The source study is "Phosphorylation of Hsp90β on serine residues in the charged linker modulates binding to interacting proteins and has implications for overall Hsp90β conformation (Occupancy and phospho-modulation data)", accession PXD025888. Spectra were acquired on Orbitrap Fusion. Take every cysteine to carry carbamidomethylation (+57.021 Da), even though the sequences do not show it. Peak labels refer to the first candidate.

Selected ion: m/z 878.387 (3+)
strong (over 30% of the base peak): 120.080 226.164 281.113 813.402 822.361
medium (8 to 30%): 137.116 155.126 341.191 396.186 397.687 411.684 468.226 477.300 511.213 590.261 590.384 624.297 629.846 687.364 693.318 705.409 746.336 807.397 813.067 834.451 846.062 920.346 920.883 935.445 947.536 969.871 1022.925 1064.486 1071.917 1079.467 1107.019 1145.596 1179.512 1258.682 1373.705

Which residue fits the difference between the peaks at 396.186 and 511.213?
For a gap of 115.027, the match is aspartate (D), with residue mass 115.027.

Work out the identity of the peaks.
155.126 -> y1, 226.164 -> y2, 341.191 -> y3, 477.300 -> y4, 590.384 -> y5, 705.409 -> y6, 834.451 -> y7, 947.536 -> y8, 396.186 -> b3, 511.213 -> b4, 624.297 -> b5, 920.346 -> b7, 137.116 -> y1-H2O, 1145.596 -> y10-H3PO4, 1258.682 -> y11-H3PO4, 629.846 -> y11-H3PO4++, 1373.705 -> y12-H3PO4, 687.364 -> y12-H3PO4++, 693.318 -> b6-H3PO4, 822.361 -> b7-H3PO4, 411.684 -> b7-H3PO4++, 935.445 -> b8-H3PO4, 468.226 -> b8-H3PO4++, 1064.486 -> b9-H3PO4, 1179.512 -> b10-H3PO4, 590.261 -> b10-H3PO4++

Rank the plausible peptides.
* R(+10)NDDIS(ph)ELEDLS(ph)ELEDLK(+8)DAK(+8) [99%]

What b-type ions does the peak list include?
b3, b4, b5 and b7.

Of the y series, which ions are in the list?
y1, y2, y3, y4, y5, y6, y7 and y8.

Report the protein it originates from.
SWI/SNF-related matrix-associated actin-dependent regulator of chromatin subfamily A containing DEAD/H box 1 (SMARCAD1, Q9H4L7), residues 141 to 161.

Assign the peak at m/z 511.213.
m/z 511.213: b4, the first 4 residues (RNDD), charge 1+.